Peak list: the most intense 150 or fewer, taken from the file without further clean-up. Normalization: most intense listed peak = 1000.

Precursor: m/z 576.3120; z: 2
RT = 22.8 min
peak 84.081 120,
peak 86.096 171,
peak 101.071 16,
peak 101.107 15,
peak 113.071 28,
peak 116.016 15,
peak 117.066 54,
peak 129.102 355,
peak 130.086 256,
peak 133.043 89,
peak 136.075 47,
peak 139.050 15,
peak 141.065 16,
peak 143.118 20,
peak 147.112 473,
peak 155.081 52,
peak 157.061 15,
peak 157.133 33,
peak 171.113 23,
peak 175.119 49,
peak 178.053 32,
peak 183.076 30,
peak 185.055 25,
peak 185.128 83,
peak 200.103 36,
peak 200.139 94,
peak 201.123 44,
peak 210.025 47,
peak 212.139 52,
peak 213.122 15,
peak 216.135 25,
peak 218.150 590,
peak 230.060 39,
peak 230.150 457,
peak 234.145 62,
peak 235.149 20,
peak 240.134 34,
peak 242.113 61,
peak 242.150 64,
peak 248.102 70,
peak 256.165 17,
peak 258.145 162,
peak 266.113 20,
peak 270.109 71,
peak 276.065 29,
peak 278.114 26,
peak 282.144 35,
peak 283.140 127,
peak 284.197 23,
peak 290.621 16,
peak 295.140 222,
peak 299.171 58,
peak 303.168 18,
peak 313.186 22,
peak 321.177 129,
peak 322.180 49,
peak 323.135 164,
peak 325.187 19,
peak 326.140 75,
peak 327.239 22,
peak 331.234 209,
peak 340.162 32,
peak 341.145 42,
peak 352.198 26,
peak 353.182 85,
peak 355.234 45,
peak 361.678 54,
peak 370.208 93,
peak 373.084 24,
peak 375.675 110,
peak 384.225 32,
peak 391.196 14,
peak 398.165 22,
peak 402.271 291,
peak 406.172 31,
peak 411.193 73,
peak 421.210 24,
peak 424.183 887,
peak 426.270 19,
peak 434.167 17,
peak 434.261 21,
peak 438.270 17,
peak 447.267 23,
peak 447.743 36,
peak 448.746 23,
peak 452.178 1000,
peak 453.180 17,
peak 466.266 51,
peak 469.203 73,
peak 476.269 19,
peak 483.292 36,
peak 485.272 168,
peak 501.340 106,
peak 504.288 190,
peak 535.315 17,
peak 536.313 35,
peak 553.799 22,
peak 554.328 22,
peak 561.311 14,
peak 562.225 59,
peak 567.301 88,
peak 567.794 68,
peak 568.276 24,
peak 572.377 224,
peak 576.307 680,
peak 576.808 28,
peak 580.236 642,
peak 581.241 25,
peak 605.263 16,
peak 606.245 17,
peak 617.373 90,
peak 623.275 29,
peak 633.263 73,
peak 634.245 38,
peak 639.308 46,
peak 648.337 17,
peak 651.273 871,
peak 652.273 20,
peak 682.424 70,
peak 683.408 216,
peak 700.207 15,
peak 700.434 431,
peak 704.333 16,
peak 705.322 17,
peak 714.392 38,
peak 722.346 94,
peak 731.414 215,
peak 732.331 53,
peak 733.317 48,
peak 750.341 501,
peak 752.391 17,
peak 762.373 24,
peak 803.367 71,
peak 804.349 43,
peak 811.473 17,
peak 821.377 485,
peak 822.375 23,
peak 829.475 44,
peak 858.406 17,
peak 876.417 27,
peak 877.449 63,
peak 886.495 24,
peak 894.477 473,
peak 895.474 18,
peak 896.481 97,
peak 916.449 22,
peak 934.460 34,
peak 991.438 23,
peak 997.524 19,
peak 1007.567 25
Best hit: [+57.0215]-SLYNLGGSKR
Certainty: uncertain
Neutral mass: 1150.609 Da
Ion assignments: imm. K-NH3 84.081, imm. L/I 86.096, imm. K 101.107, a1 117.066, imm. Y 136.075, y1 175.119, a2 230.150, b2-H2O 240.134, b2 258.145, b3 421.210, y4 447.267, y8²⁺ 447.743, y5 504.288, p-H2O²⁺ 567.301, p-NH3²⁺ 567.794, y6 617.373, b5 648.337, y7-NH3 714.392, y7 731.414, b7 762.373, y8-NH3 877.449, y8 894.477, y8 isotope 895.474, y9 1007.567

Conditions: Origin (species): Mus musculus. Sample conditions: material: keratinocytes; genotype: Cre-inducible TurboID-MAP3K1 transgenic. The proteins underwent trypsin digestion. Spectra were acquired by HCD fragmentation; the instrument was Orbitrap Eclipse.